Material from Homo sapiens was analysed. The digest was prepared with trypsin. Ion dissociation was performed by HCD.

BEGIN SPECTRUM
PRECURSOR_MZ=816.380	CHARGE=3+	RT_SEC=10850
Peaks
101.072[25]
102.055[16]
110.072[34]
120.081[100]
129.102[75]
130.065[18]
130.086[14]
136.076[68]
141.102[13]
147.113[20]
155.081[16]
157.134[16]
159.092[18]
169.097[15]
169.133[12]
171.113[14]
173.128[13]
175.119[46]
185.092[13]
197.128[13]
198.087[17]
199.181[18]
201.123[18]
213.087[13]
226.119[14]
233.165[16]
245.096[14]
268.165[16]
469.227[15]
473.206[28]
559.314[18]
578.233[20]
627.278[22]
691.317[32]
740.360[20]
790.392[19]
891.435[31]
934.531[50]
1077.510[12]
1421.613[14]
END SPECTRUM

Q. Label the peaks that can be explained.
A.
mz,ion
175.12,y1
691.32,y5
891.44,y7
473.21,b4
101.07,Imm-Q
627.28,b6
578.23,y4
740.36,b7
790.39,y6
159.09,Imm-W
102.06,Imm-E
268.17,int(PGL)
245.10,b2
1421.61,y11
1077.51,y8

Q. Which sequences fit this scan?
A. M(ox)PEVPGLQSAPSC(cam)WTVLC(cam)QDR
Assignment confidence: 0.99

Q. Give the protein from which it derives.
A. Vacuolar protein sorting-associated protein 16 homolog (VPS16, Q9H269), residues 167 to 187.

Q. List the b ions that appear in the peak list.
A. b2, b4, b6 and b7.

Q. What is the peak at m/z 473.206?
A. The m/z 473.206 peak is b4, meaning the first 4 residues (MPEV), charge 1+.